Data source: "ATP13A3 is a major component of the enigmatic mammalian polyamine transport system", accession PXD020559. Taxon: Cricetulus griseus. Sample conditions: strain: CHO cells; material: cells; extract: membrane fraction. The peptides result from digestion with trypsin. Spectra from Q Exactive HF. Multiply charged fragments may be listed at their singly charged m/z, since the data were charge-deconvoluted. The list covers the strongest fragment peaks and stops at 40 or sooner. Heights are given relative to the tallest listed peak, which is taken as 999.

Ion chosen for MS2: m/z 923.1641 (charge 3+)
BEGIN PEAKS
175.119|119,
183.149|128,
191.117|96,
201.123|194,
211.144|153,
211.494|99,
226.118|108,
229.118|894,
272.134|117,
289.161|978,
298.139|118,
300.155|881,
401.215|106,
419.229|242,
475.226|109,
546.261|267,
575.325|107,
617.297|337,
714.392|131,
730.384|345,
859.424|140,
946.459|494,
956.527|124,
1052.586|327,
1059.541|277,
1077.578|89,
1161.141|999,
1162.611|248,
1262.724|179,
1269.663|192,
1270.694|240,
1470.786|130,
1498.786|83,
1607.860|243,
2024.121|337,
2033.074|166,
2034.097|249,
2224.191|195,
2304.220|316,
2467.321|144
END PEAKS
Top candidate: LDAFPAELFRPGALPLLSELAAADNR (0.99)
Mods: none
Molecular formula: C126H199N33O37
Calculated mass: 2766.4705 Da
Error: +0.0 ppm
Share of listed intensity explained: 76%
Order not shown by the fragments: L1-D2, A6-E7, L8-R10, P11-L14, P15-L16, A23-D24
Marked peaks:
y1: 175.12
internal LP-CO: 183.15
a2: 201.12
internal LP: 211.14
internal PGA: 226.12
b2: 229.12
y2-NH3: 272.13
y2: 289.16
internal PAE: 298.14
b3: 300.16
y4: 475.23
y5: 546.26
y6: 617.30
internal PAELFR: 714.39
y7: 730.38
y8: 859.42
y9: 946.46
y10: 1059.54
y22^2+: 1161.14
y12: 1269.66
b14: 1498.79
y16: 1607.86
y19: 2024.12
y21: 2224.19
y22-NH3: 2304.22